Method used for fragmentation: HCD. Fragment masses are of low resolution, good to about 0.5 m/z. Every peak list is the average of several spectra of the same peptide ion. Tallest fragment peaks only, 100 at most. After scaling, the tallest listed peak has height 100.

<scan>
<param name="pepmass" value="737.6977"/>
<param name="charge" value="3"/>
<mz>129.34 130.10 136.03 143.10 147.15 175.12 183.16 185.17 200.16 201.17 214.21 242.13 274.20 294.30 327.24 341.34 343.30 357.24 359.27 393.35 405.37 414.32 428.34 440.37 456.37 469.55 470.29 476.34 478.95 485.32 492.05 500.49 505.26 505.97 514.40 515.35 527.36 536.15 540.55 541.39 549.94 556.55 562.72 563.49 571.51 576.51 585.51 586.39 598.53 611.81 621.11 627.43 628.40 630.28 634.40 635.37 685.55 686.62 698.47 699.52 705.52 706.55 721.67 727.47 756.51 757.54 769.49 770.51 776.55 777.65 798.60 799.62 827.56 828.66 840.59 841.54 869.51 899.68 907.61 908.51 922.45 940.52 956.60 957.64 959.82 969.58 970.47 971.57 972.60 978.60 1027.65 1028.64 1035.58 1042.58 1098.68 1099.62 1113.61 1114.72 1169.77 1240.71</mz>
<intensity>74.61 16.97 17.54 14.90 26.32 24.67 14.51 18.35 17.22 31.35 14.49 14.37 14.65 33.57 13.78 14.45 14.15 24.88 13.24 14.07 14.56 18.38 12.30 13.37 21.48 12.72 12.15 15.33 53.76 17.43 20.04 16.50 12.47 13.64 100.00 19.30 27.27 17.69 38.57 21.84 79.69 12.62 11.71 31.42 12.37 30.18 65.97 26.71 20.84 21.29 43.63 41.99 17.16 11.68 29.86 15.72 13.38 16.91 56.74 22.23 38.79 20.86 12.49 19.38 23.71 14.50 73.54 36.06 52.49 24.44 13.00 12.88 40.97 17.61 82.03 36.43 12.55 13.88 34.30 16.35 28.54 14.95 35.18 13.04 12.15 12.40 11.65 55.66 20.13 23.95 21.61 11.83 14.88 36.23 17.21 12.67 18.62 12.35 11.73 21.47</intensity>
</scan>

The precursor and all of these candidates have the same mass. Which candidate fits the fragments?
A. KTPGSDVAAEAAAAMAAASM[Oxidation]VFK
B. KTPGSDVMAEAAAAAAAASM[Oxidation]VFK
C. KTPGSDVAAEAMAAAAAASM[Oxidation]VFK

A.

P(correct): 0.99
Assignments: 147.15 is y1 | 294.30 is y2 | 327.24 is b3 | 343.30 is b7 2+ | 393.35 is y3 | 414.32 is b9 2+ | 478.95 is b10 2+ | 514.40 is b11 2+ | 540.55 is y4 | 549.94 is b12 2+ | 576.51 is b13-H2O 2+ | 585.51 is b13 2+ | 621.11 is b14 2+ | 627.43 is y5 | 685.55 is b7 | 686.62 is b15 2+ | 698.47 is y6 | 699.52 is y6 M+1 | 756.51 is b8 | 769.49 is y7 | 770.51 is y7 M+1 | 827.56 is b9 | 828.66 is b9 M+1 | 840.59 is y8 | 841.54 is y8 M+1 | 956.60 is b10 | 957.64 is b10 M+1 | 959.82 is b21 2+ | 971.57 is y9 | 972.60 is y9 M+1 | 1027.65 is b11 | 1028.64 is b11 M+1 | 1042.58 is y10 | 1098.68 is b12 | 1099.62 is b12 M+1 | 1113.61 is y11 | 1114.72 is y11 M+1 | 1169.77 is b13 | 1240.71 is b14